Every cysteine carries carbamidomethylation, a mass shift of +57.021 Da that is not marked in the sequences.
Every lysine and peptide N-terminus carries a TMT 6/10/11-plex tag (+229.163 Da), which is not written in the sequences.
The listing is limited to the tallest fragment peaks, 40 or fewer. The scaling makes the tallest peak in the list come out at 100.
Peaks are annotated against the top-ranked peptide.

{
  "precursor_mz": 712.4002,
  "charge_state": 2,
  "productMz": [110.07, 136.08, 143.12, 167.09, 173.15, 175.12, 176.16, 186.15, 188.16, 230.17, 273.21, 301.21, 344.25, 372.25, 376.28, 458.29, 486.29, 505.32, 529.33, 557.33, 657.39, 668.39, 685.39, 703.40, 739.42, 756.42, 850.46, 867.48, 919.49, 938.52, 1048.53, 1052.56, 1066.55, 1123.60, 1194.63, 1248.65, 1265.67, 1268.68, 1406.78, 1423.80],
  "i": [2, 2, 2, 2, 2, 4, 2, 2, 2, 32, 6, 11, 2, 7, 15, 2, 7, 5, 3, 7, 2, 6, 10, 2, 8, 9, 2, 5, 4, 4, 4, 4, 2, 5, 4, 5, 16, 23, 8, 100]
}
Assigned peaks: imm Y (136.08) | cleaved tag (230.17) | a1+ (273.21) | b1+ (301.21) | a2+ (344.25) | b2+ (372.25) | y1+ (376.28) | a3+ (458.29) | b3+ (486.29) | y2+ (505.32) | a4+ (529.33) | b4+ (557.33) | a5+ (657.39) | y3+ (668.39) | b5+ (685.39) | precursor-H2O++ (703.40) | y4+ (739.42) | b6+ (756.42) | y5-NH3+ (850.46) | y5+ (867.48) | b7+ (919.49) | y6+ (938.52) | b8+ (1048.53) | y7+ (1052.56) | y8+ (1123.60) | precursor+ (1423.80)
Sequences that fit:
1) AANAQAYEK (firm)
Modified residues: only the fixed ones; Monoisotopic mass: 1422.7873 Da; Precursor error: -1.0 ppm; Share of listed intensity explained: 77%; Backbone bonds with an ion: 8 of 8; Source protein: Membrane protein involved in colicin uptake (H16_A1430, Q0KBQ6); Species: Cupriavidus necator; Measured neutral mass: 1422.786 Da; Residues whose order the peaks leave open: none

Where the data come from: Species of origin: Cupriavidus necator H16. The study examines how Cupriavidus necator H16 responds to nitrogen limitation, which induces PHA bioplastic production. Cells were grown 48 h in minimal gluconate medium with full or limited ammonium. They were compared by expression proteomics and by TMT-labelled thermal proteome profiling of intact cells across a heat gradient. Recorded for this sample: strain: H16; material: cells. Peptides were produced with trypsin as the protease. The instrument in this experiment was Q Exactive. Peaks come from MaxQuant's processed lists, in which most multiply charged fragments are given as 1+.